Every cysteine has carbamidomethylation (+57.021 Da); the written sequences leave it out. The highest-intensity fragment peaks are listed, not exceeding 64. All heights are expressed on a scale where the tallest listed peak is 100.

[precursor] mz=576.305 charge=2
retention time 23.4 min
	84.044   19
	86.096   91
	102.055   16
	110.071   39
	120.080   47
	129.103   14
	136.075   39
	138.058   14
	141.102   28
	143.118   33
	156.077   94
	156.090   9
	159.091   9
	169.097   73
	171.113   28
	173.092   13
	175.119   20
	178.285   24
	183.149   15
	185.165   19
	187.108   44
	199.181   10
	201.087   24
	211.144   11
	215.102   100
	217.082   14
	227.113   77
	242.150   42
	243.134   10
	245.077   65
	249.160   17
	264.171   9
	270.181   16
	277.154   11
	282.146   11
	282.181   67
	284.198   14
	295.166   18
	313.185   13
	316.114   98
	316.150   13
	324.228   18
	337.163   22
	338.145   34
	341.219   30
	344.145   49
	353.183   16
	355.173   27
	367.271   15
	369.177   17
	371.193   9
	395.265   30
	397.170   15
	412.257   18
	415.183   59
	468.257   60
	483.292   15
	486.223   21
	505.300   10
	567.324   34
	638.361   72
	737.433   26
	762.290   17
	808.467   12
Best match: VDEAVAVLQAH
Reliability: 99%
Next best: none
Chemical formula: C50H82N14O17 | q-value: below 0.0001 | Precursor neutral mass: 1150.595 Da | Stretches of unproven order: V1-D2
Fragment ions:
	84.044   19 <immonium E-H2O>
	86.096   91 <immonium L/I>
	102.055   16 <immonium E>
	110.071   39 <immonium H>
	120.080   47 <n/a>
	129.103   14 <n/a>
	136.075   39 <n/a>
	138.058   14 <n/a>
	141.102   28 <n/a>
	143.118   33 <int. AV-CO>
	156.077   94 <y1>
	156.090   9 <n/a>
	159.091   9 <n/a>
	169.097   73 <n/a>
	171.113   28 <int. AV>
	173.092   13 <int. EA-CO>
	175.119   20 <n/a>
	178.285   24 <n/a>
	183.149   15 <n/a>
	185.165   19 <n/a>
	187.108   44 <a2>
	199.181   10 <n/a>
	201.087   24 <int. EA>
	211.144   11 <n/a>
	215.102   100 <b2>
	217.082   14 <int. DE-CO>
	227.113   77 <y2>
	242.150   42 <int. LQ>
	243.134   10 <n/a>
	245.077   65 <int. DE>
	249.160   17 <n/a>
	264.171   9 <n/a>
	270.181   16 <int. VAV>
	277.154   11 <n/a>
	282.146   11 <n/a>
	282.181   67 <n/a>
	284.198   14 <int. AVL>
	295.166   18 <n/a>
	313.185   13 <int. LQA>
	316.114   98 <int. DEA>
	316.150   13 <a3>
	324.228   18 <n/a>
	337.163   22 <y3-H2O>
	338.145   34 <y3-NH3>
	341.219   30 <int. VLQ>
	344.145   49 <b3>
	353.183   16 <n/a>
	355.173   27 <y3>
	367.271   15 <n/a>
	369.177   17 <n/a>
	371.193   9 <int. EAVA>
	395.265   30 <n/a>
	397.170   15 <b4-H2O>
	412.257   18 <int. AVLQ>
	415.183   59 <b4>
	468.257   60 <y4>
	483.292   15 <n/a>
	486.223   21 <n/a>
	505.300   10 <n/a>
	567.324   34 <y5>
	638.361   72 <y6>
	737.433   26 <y7>
	762.290   17 <n/a>
	808.467   12 <y8>

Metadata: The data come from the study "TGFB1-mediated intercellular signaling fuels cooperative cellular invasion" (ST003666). Species: Homo sapiens. Conditions of this sample: material: conditioned medium; strain: follower subpopulation. The digesting enzyme was trypsin. The peptide ions were fragmented by HCD; the mass spectrometer was Thermo Orbitrap Fusion Lumos Tribrid.